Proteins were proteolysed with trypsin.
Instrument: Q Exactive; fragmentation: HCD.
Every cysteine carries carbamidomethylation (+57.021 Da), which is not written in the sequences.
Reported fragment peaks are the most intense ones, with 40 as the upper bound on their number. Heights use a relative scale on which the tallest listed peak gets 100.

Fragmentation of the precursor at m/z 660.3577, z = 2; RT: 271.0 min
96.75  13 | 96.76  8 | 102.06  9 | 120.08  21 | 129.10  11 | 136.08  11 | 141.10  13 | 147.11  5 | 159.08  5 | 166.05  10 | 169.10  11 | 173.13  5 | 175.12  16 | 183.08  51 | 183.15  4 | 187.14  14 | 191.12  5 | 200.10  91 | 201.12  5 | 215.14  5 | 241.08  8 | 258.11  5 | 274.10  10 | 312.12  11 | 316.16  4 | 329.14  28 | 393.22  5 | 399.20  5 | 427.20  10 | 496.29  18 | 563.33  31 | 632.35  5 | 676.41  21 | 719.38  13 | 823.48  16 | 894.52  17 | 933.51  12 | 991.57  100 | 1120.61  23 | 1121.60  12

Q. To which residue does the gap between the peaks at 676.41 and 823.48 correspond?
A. With a residue mass of 147.07, phenylalanine (F) matches the gap of 147.07.

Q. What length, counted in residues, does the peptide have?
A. 12 residues long.

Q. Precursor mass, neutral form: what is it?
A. In daltons, 1318.701, from (m/z − 1.00728) × 2.

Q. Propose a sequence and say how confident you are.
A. AQEPAFLGLAFR
Match confidence: confident, 99%

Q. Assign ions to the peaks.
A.
  102.06 Imm-E
  120.08 Imm-F
  141.10 int. PA-28
  169.10 int. PA
  175.12 y1
  183.08 b2-17
  200.10 b2
  258.11 int. QE
  312.12 b3-17
  316.16 int. PAF
  329.14 b3
  393.22 y3
  496.29 y9^2
  563.33 y5
  676.41 y6
  823.48 y7
  894.52 y8
  991.57 y9
  1120.61 y10

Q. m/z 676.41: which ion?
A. Ion y6 is the peak at m/z 676.41: the last 6 residues (LGLAFR), charge 1+.